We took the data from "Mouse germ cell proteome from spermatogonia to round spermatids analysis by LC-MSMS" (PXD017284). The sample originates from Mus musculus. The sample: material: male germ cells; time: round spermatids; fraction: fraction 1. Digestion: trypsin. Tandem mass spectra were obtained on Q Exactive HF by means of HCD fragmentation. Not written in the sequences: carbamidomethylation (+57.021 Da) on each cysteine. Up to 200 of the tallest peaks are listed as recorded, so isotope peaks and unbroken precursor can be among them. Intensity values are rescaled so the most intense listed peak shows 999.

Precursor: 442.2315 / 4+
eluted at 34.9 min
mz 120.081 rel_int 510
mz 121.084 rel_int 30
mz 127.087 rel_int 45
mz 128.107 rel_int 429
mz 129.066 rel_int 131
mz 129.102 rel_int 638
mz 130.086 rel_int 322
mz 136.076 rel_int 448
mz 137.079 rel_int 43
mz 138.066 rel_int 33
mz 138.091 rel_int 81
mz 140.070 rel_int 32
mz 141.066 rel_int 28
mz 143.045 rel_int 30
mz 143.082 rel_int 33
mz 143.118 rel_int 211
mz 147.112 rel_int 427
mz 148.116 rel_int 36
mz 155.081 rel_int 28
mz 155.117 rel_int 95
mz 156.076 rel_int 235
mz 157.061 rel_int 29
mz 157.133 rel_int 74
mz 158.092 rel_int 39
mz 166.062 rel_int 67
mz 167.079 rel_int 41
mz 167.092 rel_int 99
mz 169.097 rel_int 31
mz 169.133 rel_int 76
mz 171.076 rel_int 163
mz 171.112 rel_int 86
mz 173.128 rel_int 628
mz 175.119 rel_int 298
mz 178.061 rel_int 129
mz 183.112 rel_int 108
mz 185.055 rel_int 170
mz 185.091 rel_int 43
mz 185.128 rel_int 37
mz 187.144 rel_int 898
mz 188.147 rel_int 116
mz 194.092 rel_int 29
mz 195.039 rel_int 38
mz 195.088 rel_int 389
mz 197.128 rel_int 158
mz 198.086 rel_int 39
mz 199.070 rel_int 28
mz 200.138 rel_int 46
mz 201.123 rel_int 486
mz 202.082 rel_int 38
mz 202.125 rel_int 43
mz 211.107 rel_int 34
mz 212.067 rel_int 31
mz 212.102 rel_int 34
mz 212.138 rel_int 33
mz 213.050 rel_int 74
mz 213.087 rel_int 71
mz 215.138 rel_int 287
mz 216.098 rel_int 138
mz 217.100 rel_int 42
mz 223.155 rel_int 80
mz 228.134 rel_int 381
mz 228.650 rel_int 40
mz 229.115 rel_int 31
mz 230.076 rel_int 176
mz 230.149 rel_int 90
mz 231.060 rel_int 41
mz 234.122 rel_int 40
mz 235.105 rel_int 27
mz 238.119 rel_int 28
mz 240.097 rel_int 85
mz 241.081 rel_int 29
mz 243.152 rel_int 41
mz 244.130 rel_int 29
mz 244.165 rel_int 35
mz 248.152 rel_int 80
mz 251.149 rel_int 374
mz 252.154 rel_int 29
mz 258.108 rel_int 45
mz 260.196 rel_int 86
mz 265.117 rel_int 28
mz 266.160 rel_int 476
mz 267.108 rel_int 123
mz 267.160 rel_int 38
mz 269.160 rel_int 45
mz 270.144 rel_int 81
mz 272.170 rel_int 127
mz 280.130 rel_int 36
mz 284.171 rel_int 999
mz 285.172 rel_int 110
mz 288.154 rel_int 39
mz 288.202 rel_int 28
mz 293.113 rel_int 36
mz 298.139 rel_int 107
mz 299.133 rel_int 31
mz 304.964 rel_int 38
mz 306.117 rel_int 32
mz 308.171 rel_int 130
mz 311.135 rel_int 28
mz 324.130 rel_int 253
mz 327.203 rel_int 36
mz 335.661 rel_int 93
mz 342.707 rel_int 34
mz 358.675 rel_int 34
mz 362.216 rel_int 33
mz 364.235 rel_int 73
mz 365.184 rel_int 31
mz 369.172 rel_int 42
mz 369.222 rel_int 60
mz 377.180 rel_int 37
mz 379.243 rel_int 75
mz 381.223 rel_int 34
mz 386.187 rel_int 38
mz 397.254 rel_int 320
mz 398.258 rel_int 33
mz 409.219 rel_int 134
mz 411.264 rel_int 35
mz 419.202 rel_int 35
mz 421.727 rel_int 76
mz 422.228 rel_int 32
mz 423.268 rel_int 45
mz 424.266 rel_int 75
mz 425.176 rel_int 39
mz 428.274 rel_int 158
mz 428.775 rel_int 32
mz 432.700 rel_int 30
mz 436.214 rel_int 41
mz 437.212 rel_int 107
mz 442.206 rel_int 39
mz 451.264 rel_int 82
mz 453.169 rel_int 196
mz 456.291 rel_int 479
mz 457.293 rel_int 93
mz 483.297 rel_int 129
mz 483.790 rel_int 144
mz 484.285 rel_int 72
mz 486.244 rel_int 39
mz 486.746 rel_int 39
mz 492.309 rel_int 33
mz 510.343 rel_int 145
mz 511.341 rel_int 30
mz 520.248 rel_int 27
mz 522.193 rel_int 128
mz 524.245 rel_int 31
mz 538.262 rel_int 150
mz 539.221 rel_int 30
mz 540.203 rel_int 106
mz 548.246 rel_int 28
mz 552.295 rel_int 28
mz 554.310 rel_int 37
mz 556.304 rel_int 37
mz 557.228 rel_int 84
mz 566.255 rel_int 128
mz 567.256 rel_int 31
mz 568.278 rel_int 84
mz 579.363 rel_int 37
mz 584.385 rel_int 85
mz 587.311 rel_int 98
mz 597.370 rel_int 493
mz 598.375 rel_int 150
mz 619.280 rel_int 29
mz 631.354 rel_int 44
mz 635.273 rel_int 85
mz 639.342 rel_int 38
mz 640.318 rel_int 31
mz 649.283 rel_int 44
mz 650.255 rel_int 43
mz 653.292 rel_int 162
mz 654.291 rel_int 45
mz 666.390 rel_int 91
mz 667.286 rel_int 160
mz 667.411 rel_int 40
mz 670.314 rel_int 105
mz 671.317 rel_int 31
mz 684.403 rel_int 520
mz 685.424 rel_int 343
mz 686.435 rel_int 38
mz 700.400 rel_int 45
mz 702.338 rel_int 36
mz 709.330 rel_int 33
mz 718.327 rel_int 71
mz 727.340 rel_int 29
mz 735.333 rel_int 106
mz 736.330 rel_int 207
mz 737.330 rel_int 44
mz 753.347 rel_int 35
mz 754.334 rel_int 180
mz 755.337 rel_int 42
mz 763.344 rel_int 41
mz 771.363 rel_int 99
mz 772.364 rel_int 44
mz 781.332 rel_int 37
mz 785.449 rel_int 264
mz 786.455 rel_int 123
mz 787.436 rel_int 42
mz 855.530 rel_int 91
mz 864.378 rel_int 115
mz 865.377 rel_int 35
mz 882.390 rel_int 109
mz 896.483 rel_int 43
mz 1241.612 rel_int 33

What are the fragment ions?
y1-H2O 129.102; y1-NH3 130.086; y1 147.112; y1 M+1 148.116; a2 173.128; b2-H2O 183.112; b2 201.123; b2 M+1 202.125; y2-H2O 266.160; int(SSL-H2O) 270.144; y2 284.171; y2 M+1 285.172; int(SSL) 288.154; int(GHE-H2O) 306.117; int(LGH) 308.171; int(GHE) 324.130; y6++ 342.707; int(LLH) 364.235; y3-H2O 379.243; y3 397.254; y3 M+1 398.258; int(TLGH) 409.219; int(LGHE) 437.212; int(SLLH) 451.264; int(GHEE) 453.169; y4 510.343; y5-H2O 579.363; y5 597.370; y5 M+1 598.375; y6-H2O 666.390; y6 684.403; y7 785.449; y7 M+1 786.455; y8-NH3 896.483

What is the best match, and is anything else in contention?
VTLGHEESQTSSLLHK (prob. 99%)

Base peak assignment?
At m/z 284.171 the ion is y2, which denotes the last 2 residues (HK), charge 1+.